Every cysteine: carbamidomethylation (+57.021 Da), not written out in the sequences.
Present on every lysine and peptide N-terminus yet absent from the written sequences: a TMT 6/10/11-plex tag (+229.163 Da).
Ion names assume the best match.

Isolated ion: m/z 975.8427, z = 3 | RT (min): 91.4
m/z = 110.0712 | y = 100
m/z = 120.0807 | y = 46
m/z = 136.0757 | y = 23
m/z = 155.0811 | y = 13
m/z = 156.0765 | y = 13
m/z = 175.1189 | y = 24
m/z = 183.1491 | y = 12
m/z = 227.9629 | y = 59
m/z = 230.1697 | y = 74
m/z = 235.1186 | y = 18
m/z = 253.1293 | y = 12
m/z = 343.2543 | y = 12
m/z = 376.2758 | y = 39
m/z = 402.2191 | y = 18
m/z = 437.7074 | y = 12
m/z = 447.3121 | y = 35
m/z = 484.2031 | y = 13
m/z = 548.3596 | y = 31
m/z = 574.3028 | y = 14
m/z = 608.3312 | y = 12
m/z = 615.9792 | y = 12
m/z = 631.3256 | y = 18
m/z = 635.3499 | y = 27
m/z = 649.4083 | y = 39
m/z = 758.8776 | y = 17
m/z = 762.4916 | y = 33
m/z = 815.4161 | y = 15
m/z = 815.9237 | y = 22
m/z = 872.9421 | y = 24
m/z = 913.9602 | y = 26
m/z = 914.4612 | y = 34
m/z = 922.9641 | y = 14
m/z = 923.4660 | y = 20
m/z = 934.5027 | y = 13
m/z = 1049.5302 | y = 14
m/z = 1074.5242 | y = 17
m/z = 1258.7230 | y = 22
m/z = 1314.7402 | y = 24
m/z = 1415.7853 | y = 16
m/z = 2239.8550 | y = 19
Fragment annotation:
mz,ion
175.12,y1
635.35,y5
934.50,y8
1314.74,y12
1415.79,y13
402.22,b2
574.30,b4
631.33,b5
1074.52,b9
110.07,H immonium
120.08,F immonium
230.17,cleaved tag
Match: GDTAGNETVLEGHTGPILALDLFAER
How sure: very likely
Modified residues: only the fixed ones
Chemical formula: C125[13C]4H206N33[15N]O43
Cleavages seen: 9 of 25
Source protein: Chromosome transmission fidelity 4 (Ctf4, Q494K2)
Measured neutral mass: 2924.506 Da

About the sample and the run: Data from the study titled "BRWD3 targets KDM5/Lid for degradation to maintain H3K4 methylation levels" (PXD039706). The biological source of the sample is Drosophila melanogaster. Recorded for this sample: material: embryos; time: 18-24 h after egg laying; extract: anti-HA immunoprecipitation; mixed conditions: BRWD3-HA IP and Oregon-R control IP, 3 replicates each. Protease for the digest: trypsin. Spectra were acquired by HCD fragmentation; the instrument was Orbitrap Fusion.